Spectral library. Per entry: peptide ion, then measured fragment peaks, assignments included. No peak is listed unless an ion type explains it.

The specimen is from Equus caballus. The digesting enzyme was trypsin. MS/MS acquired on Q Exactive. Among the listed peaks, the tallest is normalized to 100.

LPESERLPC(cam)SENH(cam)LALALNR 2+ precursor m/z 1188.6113
112.088 17 immonium R-NH3
175.119 74 y1
211.145 13 b2
227.103 15 internal PE
272.136 19 y2-NH3
473.284 22 y4
586.370 16 y5
657.407 19 y6
695.336 29 b6-NH3
712.361 28 b6
770.492 16 y7
803.869 16 b13(2+)
804.370 25 b13(2+) iso1
895.929 27 b15(2+)
896.433 44 b15(2+) iso1
910.983 17 y15(2+)
911.485 27 y15(2+) iso1
952.473 15 b16(2+)
964.569 14 y8
987.990 15 b17(2+)
1019.020 40 y17(2+)
1078.612 27 y9
1179.600 49 prec-H2O(2+)
1180.099 100 prec-NH3(2+)
1298.610 13 b11
1412.654 15 b12
1551.775 47 y13
1664.848 17 y14
Posterior probability: 0.90